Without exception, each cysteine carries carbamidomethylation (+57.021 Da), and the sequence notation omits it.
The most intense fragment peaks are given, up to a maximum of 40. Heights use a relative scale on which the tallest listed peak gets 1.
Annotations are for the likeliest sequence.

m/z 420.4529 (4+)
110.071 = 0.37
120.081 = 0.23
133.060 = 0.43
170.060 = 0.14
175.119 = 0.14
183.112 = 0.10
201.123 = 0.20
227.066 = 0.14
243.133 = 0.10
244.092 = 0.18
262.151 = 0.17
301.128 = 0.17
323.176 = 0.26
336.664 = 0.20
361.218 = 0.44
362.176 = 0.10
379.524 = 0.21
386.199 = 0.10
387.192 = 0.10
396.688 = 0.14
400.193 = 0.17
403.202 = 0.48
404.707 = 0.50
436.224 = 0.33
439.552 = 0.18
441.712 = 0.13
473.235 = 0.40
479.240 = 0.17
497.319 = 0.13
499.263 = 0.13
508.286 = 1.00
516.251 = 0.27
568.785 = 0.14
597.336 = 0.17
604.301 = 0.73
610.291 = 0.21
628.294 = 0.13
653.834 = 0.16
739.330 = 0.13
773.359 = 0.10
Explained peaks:
175.119: y1 +R
262.151: y2 +S
361.218: y3 +V
508.286: y4 +F
323.176: y5^2 +H
404.707: y6^2 +Y
568.785: y9^2 +GRD
379.524: y9^3
604.301: y10^2 +A
403.202: y10^3
653.834: y11^2 +V
436.224: y11^3
479.240: y12^3 +E
244.092: b2 +DQ
227.066: b2-17
739.330: b7-17
301.128: internal-YH
400.193: internal-AGRD
110.071: H immonium
120.081: F immonium
Putative peptide: DQEVAGRDYHFVSR (very high)
PTMs: none; Formula: C72H107N23O24; Theoretical neutral mass: 1677.7859 Da; Error: -2.0 ppm; Intensity explained: 64%; From protein: Protein PALS1 (PALS1, Q8N3R9); Species: Homo sapiens; Measured neutral mass: 1677.782 Da; Residues whose order the peaks leave open: D1-Q2, G6-D8

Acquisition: The sample was prepared from Homo sapiens. Protease: trypsin. The data were collected using HCD fragmentation.